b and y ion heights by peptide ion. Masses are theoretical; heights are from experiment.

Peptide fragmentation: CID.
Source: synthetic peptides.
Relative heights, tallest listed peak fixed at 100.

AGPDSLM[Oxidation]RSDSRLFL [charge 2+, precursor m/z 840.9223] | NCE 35
- 635.39=100 (y5)
- 1046.46=58 (b10)
- 670.85=58 (y11^2+)
- 775.38=8 (b14^2+)
- 645.30=6 (b12^2+)
- 701.84=4 (b13^2+)
- 776.89=3 (y13^2+)
- 688.30=2 (b7)
- 805.40=2 (y14^2+)
- 750.41=2 (y6)
- 728.37=1 (y12^2+)
- 541.26=1 (b6)
- 392.25=1 (y3)
- 548.36=1 (y4)
- 341.15=1 (b4)
- 497.28=1 (y8^2+)
- 279.17=1 (y2)
- 627.34=1 (y10^2+)
- 567.25=1 (b11^2+)
- 993.55=1 (y8)
- 1133.49=1 (b11)
- 466.22=1 (b9^2+)
- 428.18=1 (b5)
- 931.43=1 (b9)
- 1340.70=1 (y11)
- 844.40=1 (b8)
- 1253.67=1 (y10)
- 1455.73=1 (y12)
- 419.23=1 (y7^2+)
- 1140.58=1 (y9)
- 1289.59=1 (b12)
- 1402.67=1 (b13)

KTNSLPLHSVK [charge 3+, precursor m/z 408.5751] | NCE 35
- 340.71=100 (y6^2+)
- 680.41=92 (y6)
- 548.31=65 (y10^2+)
- 431.22=39 (b4)
- 544.31=32 (b5)
- 470.27=28 (y4)
- 397.25=27 (y7^2+)
- 539.31=17 (b10^2+)
- 497.79=13 (y9^2+)
- 583.36=12 (y5)
- 235.64=12 (y4^2+)
- 216.12=12 (b4^2+)
- 333.21=12 (y3)
- 446.26=8 (b8^2+)
- 321.18=7 (b6^2+)
- 489.77=6 (b9^2+)
- 272.66=5 (b5^2+)
- 754.45=5 (b7)
- 147.11=5 (y1)
- 880.53=3 (y8)
- 440.77=2 (y8^2+)
- 793.49=2 (y7)
- 230.15=1 (b2)
- 344.19=1 (b3)
- 641.36=1 (b6)
- 246.18=1 (y2)
- 167.11=1 (y3^2+)
- 377.73=1 (b7^2+)
- 292.18=1 (y5^2+)
- 123.59=1 (y2^2+)
- 891.50=1 (b8)

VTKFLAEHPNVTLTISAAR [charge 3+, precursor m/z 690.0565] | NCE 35
- 870.48=100 (y16^2+)
- 796.94=43 (y15^2+)
- 926.51=38 (b8)
- 934.52=29 (y17^2+)
- 571.83=28 (y11^2+)
- 618.36=27 (y6)
- 740.40=20 (y14^2+)
- 832.49=18 (y8)
- 640.36=13 (y12^2+)
- 669.36=11 (b12^2+)
- 731.44=11 (y7)
- 660.41=10 (b6)
- 569.31=8 (b10^2+)
- 1142.65=8 (y11)
- 517.31=8 (y5)
- 476.29=7 (b4)
- 404.23=7 (y4)
- 589.37=7 (b5)
- 931.56=6 (y9)
- 776.43=6 (b14^2+)
- 789.45=5 (b7)
- 329.22=3 (b3)
- 985.05=3 (y18^2+)
- 704.88=3 (y13^2+)
- 725.91=3 (b13^2+)
- 1045.60=3 (y10)
- 912.01=2 (b17^2+)
- 512.28=2 (b9^2+)
- 876.49=2 (b16^2+)
- 947.53=2 (b18^2+)
- 1023.56=1 (b9)
- 317.19=1 (y3)
- 523.30=1 (y10^2+)
- 395.23=1 (b7^2+)
- 466.28=1 (y9^2+)
- 1236.67=1 (b11)
- 246.16=1 (y2)
- 201.12=1 (b2)
- 366.22=1 (y7^2+)
- 1279.71=1 (y12)
- 259.16=1 (y5^2+)
- 1137.61=1 (b10)
- 1337.72=1 (b12)
- 295.19=1 (b5^2+)
- 1408.75=1 (y13)

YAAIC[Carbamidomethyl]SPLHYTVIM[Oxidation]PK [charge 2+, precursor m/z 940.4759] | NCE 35
- 1214.66=100 (y10)
- 823.43=90 (y14^2+)
- 1301.69=71 (y11)
- 1461.72=65 (y12)
- 1636.79=58 (b14)
- 1489.75=55 (b13)
- 731.37=42 (y12^2+)
- 867.42=37 (b15^2+)
- 867.46=37 (y7)
- 787.91=35 (y13^2+)
- 391.20=29 (y3)
- 1013.49=26 (b9)
- 1004.52=25 (y8)
- 1176.55=23 (b10)
- 704.40=22 (y6)
- 1376.67=22 (b12)
- 858.94=16 (y15^2+)
- 504.29=13 (y4)
- 1277.60=13 (b11)
- 306.14=13 (b3)
- 607.83=10 (y10^2+)
- 603.35=9 (y5)
- 876.43=8 (b8)
- 1574.81=8 (y13)
- 419.23=8 (b4)
- 579.26=7 (b5)
- 666.29=7 (b6)
- 1117.61=7 (y9)
- 818.90=5 (b14^2+)
- 639.30=4 (b11^2+)
- 763.34=3 (b7)
- 688.84=3 (b12^2+)
- 1645.84=2 (y14)
- 745.38=2 (b13^2+)
- 507.25=1 (b9^2+)
- 559.31=1 (y9^2+)

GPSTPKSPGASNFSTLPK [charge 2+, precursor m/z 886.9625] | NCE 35
- 1118.58=100 (y11)
- 715.89=60 (y14^2+)
- 1529.76=60 (b16)
- 1205.62=58 (y12)
- 1430.76=29 (y14)
- 655.34=19 (b7)
- 766.41=11 (y15^2+)
- 568.31=9 (b6)
- 765.38=9 (b16^2+)
- 1228.60=7 (b13)
- 692.40=7 (y6)
- 809.93=6 (y16^2+)
- 614.80=6 (b13^2+)
- 667.36=6 (y13^2+)
- 1315.63=5 (b14)
- 1333.71=5 (y13)
- 1081.53=5 (b12)
- 1531.81=5 (y15)
- 858.45=5 (y17^2+)
- 545.33=5 (y5)
- 603.31=5 (y12^2+)
- 1416.68=5 (b15)
- 1021.53=4 (y10)
- 458.30=4 (y4)
- 357.25=4 (y3)
- 967.48=4 (b11)
- 708.84=3 (b15^2+)
- 806.44=3 (y7)
- 893.47=3 (y8)
- 658.32=3 (b14^2+)
- 343.16=3 (b4)
- 559.80=3 (y11^2+)
- 813.91=3 (b17^2+)
- 541.27=2 (b12^2+)
- 752.39=2 (b8)
- 964.51=2 (y9)
- 1618.84=2 (y16)
- 440.21=2 (b5)
- 880.45=1 (b10)
- 511.27=1 (y10^2+)
- 405.21=1 (b9^2+)
- 482.76=1 (y9^2+)
- 484.25=1 (b11^2+)
- 1626.81=1 (b17)

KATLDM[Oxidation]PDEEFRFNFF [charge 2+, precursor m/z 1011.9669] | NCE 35
- 1347.60=100 (y10)
- 1494.64=65 (y11)
- 1135.52=56 (y8)
- 529.30=52 (b5)
- 877.44=48 (y6)
- 929.43=44 (b15^2+)
- 888.41=34 (b8)
- 855.89=28 (b14^2+)
- 730.37=18 (y5)
- 947.92=17 (y15^2+)
- 1146.50=15 (b10)
- 1609.66=13 (y12)
- 676.33=13 (b6)
- 1250.55=8 (y9)
- 912.40=7 (y14^2+)
- 725.34=7 (b12^2+)
- 798.87=7 (b13^2+)
- 1722.75=5 (y13)
- 1293.57=5 (b11)
- 1823.79=4 (y14)
- 414.27=4 (b4)
- 1449.67=4 (b12)
- 747.82=4 (y11^2+)
- 1894.83=3 (y15)
- 313.15=2 (y2)
- 674.30=2 (y10^2+)
- 805.34=2 (y12^2+)
- 574.27=2 (y4)
- 1006.48=2 (y7)
- 773.39=2 (b7)
- 568.26=1 (y8^2+)
- 1017.46=1 (b9)
- 647.29=1 (b11^2+)
- 1596.74=1 (b13)
- 301.19=1 (b3)
- 427.20=1 (y3)
- 1710.78=1 (b14)
- 509.23=1 (b9^2+)

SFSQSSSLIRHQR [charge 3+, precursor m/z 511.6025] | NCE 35
- 649.85=100 (y11^2+)
- 606.33=23 (y10^2+)
- 235.11=16 (b2)
- 542.30=15 (y9^2+)
- 455.27=3 (y7^2+)
- 322.14=2 (b3)
- 440.24=2 (y3)
- 298.67=1 (y4^2+)
- 411.76=1 (y6^2+)
- 355.21=1 (y5^2+)
- 450.20=1 (b4)
- 723.38=1 (y12^2+)
- 537.23=1 (b5)
- 175.12=1 (y1)
- 822.51=1 (y6)
- 624.26=1 (b6)
- 615.81=1 (b11^2+)
- 303.18=1 (y2)
- 709.42=1 (y5)
- 596.34=1 (y4)
- 547.29=1 (b10^2+)
- 711.29=1 (b7)
- 909.54=1 (y7)
- 824.38=1 (b8)
- 152.09=1 (y2^2+)
- 996.57=1 (y8)
- 1083.60=1 (y9)

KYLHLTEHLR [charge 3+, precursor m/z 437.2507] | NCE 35
- 591.32=100 (y9^2+)
- 655.35=46 (y5)
- 655.39=46 (b5)
- 509.79=31 (y8^2+)
- 554.30=29 (y4)
- 384.72=28 (y6^2+)
- 542.31=25 (b4)
- 453.25=25 (y7^2+)
- 328.18=18 (y5^2+)
- 328.20=18 (b5^2+)
- 768.44=12 (y6)
- 378.72=10 (b6^2+)
- 213.13=7 (y3^2+)
- 288.20=7 (y2)
- 175.12=7 (y1)
- 271.66=5 (b4^2+)
- 568.32=4 (b9^2+)
- 405.25=4 (b3)
- 443.25=3 (b7^2+)
- 511.77=3 (b8^2+)
- 277.66=2 (y4^2+)
- 292.17=2 (b2)
- 905.50=2 (y7)
- 885.48=1 (b7)
- 756.44=1 (b6)
- 203.13=1 (b3^2+)
- 1018.58=1 (y8)
- 1022.54=1 (b8)
- 144.61=1 (y2^2+)

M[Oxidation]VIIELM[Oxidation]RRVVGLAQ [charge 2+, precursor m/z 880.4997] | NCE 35
- 715.40=100 (b12^2+)
- 715.41=100 (b6)
- 602.32=67 (b5)
- 862.44=37 (b7)
- 473.28=21 (b4)
- 360.20=21 (b3)
- 807.47=20 (b14^2+)
- 579.84=6 (y10^2+)
- 806.98=4 (y14^2+)
- 771.95=3 (b13^2+)
- 742.46=3 (y7)
- 487.29=2 (y5)
- 644.36=2 (y11^2+)
- 637.36=1 (b10^2+)
- 388.22=1 (y4)
- 686.89=1 (b11^2+)
- 586.36=1 (y6)
- 898.56=1 (y8)
- 1158.68=1 (y10)
- 1018.54=1 (b8)
- 1613.92=1 (b14)
- 1612.96=1 (y14)
- 247.11=1 (b2)
- 757.45=1 (y13^2+)
- 449.78=1 (y8^2+)
- 331.20=1 (y3)
- 1400.80=1 (y12)
- 1174.64=1 (b9)
- 1045.59=1 (y9)
- 523.30=1 (y9^2+)
- 1542.89=1 (b13)
- 1287.72=1 (y11)
- 1273.71=1 (b10)

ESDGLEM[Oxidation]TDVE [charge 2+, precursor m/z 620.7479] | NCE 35
- 1093.44=100 (b10)
- 994.37=38 (b9)
- 739.28=32 (y6)
- 778.29=30 (b7)
- 463.20=27 (y4)
- 610.24=23 (y5)
- 502.21=23 (b5)
- 631.26=14 (b6)
- 247.13=12 (y2)
- 879.34=11 (b8)
- 362.16=4 (y3)
- 909.39=2 (y8)
- 852.37=2 (y7)
- 332.11=1 (b3)
- 217.08=1 (b2)
- 389.13=1 (b4)
- 1024.41=1 (y9)

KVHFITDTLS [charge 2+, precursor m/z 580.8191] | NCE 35
- 528.30=100 (b9^2+)
- 471.76=23 (b8^2+)
- 625.38=16 (b5)
- 942.50=15 (b8)
- 841.46=8 (b7)
- 536.26=8 (y5)
- 365.23=6 (b3)
- 726.43=6 (b6)
- 512.30=6 (b4)
- 796.41=5 (y7)
- 219.13=3 (y2)
- 649.34=3 (y6)
- 933.47=3 (y8)
- 1055.59=3 (b9)
- 421.23=2 (b7^2+)
- 320.18=2 (y3)
- 435.21=1 (y4)
- 516.77=1 (y9^2+)
- 467.24=1 (y8^2+)
- 228.17=1 (b2)
- 1032.54=1 (y9)
- 313.19=1 (b5^2+)
- 363.72=1 (b6^2+)

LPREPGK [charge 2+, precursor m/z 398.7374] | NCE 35
- 342.20=100 (y6^2+)
- 496.29=76 (b4)
- 301.19=67 (y3)
- 683.38=31 (y6)
- 650.36=31 (b6)
- 367.25=24 (b3)
- 586.33=24 (y5)
- 147.11=18 (y1)
- 211.14=11 (b2)
- 293.67=8 (y5^2+)
- 430.23=8 (y4)
- 204.13=7 (y2)
- 593.34=4 (b5)
- 297.17=4 (b5^2+)

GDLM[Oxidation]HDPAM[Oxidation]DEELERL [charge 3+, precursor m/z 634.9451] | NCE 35
- 659.37=100 (y5)
- 530.33=87 (y4)
- 687.25=84 (b12^2+)
- 903.44=65 (y7)
- 609.79=61 (y10^2+)
- 500.70=59 (b9^2+)
- 558.21=53 (b10^2+)
- 417.25=53 (y3)
- 886.37=51 (b15^2+)
- 622.73=48 (b11^2+)
- 743.79=40 (b13^2+)
- 685.26=40 (b6)
- 853.35=38 (b8)
- 788.41=27 (y6)
- 525.74=25 (y8^2+)
- 808.32=24 (b14^2+)
- 427.18=22 (b8^2+)
- 288.20=21 (y2)
- 809.35=16 (y13^2+)
- 1000.39=15 (b9)
- 1050.48=14 (y8)
- 735.83=14 (y12^2+)
- 570.23=11 (b5)
- 865.89=11 (y14^2+)
- 667.30=6 (y11^2+)
- 452.22=5 (y7^2+)
- 1115.41=5 (b10)
- 561.26=5 (y9^2+)
- 433.18=4 (b4)
- 286.14=4 (b3)
- 782.31=4 (b7)
- 1244.46=2 (b11)
- 394.71=1 (y6^2+)
- 343.13=1 (b6^2+)
- 265.67=1 (y4^2+)
- 1121.51=1 (y9)
- 1373.50=1 (b12)
- 330.19=1 (y5^2+)
- 923.40=1 (y15^2+)
- 209.13=1 (y3^2+)
- 1218.57=1 (y10)

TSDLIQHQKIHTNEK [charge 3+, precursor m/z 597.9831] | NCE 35
- 802.43=100 (y13^2+)
- 688.38=63 (y11^2+)
- 582.82=62 (b10^2+)
- 567.80=44 (y9^2+)
- 744.92=38 (y12^2+)
- 823.42=29 (b14^2+)
- 795.40=18 (b7)
- 845.95=17 (y14^2+)
- 526.28=16 (b9^2+)
- 628.30=15 (y5)
- 741.39=12 (y6)
- 651.35=12 (b11^2+)
- 530.28=12 (b5)
- 499.27=12 (y8^2+)
- 631.83=11 (y10^2+)
- 304.11=10 (b3)
- 758.90=10 (b13^2+)
- 417.20=10 (b4)
- 491.25=10 (y4)
- 701.88=9 (b12^2+)
- 435.25=7 (y7^2+)
- 390.20=6 (y3)
- 371.20=5 (y6^2+)
- 462.23=5 (b8^2+)
- 658.34=5 (b6)
- 923.46=4 (b8)
- 869.48=4 (y7)
- 398.20=4 (b7^2+)
- 276.16=3 (y2)
- 189.09=3 (b2)
- 314.66=3 (y5^2+)
- 1051.55=2 (b9)
- 246.13=2 (y4^2+)
- 997.54=1 (y8)
- 1134.60=1 (y9)
- 1164.64=1 (b10)
- 1301.70=1 (b11)
- 1262.66=1 (y10)